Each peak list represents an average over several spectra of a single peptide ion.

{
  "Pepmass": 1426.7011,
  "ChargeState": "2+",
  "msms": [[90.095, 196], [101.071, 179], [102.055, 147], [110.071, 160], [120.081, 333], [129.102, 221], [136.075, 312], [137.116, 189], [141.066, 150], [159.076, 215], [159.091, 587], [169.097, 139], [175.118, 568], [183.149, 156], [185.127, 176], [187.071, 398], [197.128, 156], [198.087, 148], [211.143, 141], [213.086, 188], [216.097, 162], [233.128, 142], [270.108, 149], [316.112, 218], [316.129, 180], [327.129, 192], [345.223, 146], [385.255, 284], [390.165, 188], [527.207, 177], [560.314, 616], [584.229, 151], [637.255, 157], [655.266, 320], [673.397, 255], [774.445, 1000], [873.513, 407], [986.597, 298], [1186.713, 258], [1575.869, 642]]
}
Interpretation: GTGEEAGAWETSTPYESLLVTISQAVR
Match confidence: fairly confident, 90%
Other candidates: n/a
Formula: C124H194N32O45
Matched intensity: 74%
From protein: TraK lipoprotein (traK, P41066)
Residues: 123-149
Peaks accounted for: {"y7": 774.445, "y14": 1575.869, "y5": 560.314, "immonium W": 159.091, "y1": 175.118, "y8": 873.513, "GE internal": 187.071, "b8-H2O": 655.266, "immonium Y": 136.075, "y9": 986.597, "y11": 1186.713, "y6": 673.397, "GEE internal": 316.112, "b2": 159.076, "b4-H2O": 327.129, "PYE internal": 390.165, "WE internal": 316.129, "immonium Q": 101.071, "b6-H2O": 527.207, "b3": 216.097, "b7-H2O": 584.229, "b2-H2O": 141.066, "b3-H2O": 198.087, "immonium E": 102.055, "y3": 345.223}

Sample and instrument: Species: Escherichia coli. Fragmentation technique: HCD.